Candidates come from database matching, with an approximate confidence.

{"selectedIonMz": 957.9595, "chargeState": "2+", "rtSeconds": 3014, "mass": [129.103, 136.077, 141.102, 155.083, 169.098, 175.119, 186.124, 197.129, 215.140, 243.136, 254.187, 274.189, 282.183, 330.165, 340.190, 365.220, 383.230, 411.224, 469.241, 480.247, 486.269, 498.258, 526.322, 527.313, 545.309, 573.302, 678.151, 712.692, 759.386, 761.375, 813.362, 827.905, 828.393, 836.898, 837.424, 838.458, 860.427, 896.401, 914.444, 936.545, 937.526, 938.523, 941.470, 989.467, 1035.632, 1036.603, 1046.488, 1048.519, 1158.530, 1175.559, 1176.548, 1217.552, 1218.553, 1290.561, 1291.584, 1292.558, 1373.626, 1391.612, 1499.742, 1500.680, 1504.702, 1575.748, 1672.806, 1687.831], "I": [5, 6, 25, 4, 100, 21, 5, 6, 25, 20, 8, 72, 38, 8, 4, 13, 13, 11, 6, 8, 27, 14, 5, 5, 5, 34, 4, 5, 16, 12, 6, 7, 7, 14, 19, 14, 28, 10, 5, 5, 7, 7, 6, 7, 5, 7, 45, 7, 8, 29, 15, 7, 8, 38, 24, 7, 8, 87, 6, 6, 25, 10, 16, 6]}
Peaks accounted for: 175.119 = y1; 274.189 = y2; 486.269 = y4; 573.302 = y5; 759.386 = y6; 860.427 = y7; 989.467 = y8; 1046.488 = y9; 1290.561 = y11; 1391.612 = y12; 1504.702 = y13; 1575.748 = y14; 1672.806 = y15; 836.898 = y15^2; 243.136 = b2; 340.190 = b3; 411.224 = b4; 469.241 = y4-NH3; 827.905 = y15-H2O^2; 828.393 = y15-NH3^2; 215.140 = a2; 383.230 = a4; 141.102 = int. PA-CO; 169.098 = int. PA; 282.183 = int. PAI; 330.165 = int. ITD; 498.258 = int. PAITD
Proposed sequence: LEPAITDEGETWSPDVR
P(correct): 99%
Molecular formula: C83H127N21O31
Calculated mass: 1913.9007 Da
Explained intensity: 70%
Protein: Mitochondrial intermediate peptidase (OCT1, P35999)
Protein's organism: Saccharomyces cerevisiae
Order not shown by the fragments: L1-E2, D7-E8, P14-D15

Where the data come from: organism=Saccharomyces cerevisiae. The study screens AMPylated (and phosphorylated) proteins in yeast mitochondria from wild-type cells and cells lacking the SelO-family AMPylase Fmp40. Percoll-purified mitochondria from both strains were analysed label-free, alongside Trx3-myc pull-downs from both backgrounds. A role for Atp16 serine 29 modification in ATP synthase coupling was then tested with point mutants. Conditions of this sample: material: mitochondria; genotype: wild type; method: Orbitrap Exploris 480, DDA positive mode. Protease for the digest: trypsin. Peptides were fragmented with HCD.